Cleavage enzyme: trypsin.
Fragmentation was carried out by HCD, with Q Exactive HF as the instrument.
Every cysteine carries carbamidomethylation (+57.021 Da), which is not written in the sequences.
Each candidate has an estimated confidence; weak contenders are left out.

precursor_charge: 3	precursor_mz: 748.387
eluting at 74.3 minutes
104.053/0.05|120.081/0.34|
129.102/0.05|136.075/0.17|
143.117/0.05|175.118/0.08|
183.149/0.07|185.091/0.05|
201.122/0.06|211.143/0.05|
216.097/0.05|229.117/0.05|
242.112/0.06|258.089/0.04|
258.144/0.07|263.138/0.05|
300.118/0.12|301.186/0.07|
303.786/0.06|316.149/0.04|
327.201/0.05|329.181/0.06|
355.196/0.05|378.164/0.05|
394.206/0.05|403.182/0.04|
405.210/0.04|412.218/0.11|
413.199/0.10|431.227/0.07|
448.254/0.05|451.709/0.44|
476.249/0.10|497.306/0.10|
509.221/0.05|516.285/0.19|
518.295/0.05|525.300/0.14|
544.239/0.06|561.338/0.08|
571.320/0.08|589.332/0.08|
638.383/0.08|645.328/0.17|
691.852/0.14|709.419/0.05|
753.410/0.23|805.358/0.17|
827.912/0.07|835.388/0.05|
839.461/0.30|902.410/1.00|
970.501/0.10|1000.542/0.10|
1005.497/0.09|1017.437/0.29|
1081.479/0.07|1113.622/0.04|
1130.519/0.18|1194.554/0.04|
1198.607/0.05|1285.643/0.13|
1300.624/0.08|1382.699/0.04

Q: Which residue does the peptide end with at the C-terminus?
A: R = arginine.

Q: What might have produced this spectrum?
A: ASGLFLPGSLGIIDPCEGGQVR
Probability correct: 99%

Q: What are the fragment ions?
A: immonium F = 120.081, y1 = 175.118, internal LP-CO = 183.149, internal SL = 201.122, internal LP = 211.143, b3 = 216.097, internal ID = 229.117, internal PGS = 242.112, internal PC = 258.089, internal SGL = 258.144, a4 = 301.186, b4 = 329.181, internal LPGS = 355.196, y7²⁺ = 403.182, internal SGLF = 405.210, internal PGSLG = 412.218, a5 = 448.254, y8²⁺ = 451.709, b5 = 476.249, y9²⁺ = 509.221, y5 = 516.285, internal PGSLGI = 525.300, a6 = 561.338, b6-H2O = 571.320, b6 = 589.332, y6 = 645.328, y7 = 805.358, y16²⁺ = 827.912, y8 = 902.410, b11 = 1000.542, y9 = 1017.437, b12 = 1113.622, y10 = 1130.519, y12 = 1300.624

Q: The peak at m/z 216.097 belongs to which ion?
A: At m/z 216.097: b3, corresponding to the first 3 residues (ASG), charge 1+.

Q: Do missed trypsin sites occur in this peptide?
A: It has none.

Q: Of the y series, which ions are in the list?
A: y1, y5, y6, y7, y8, y9, y10, y12 and y16.

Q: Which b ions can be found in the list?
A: b3, b4, b5, b6, b11 and b12.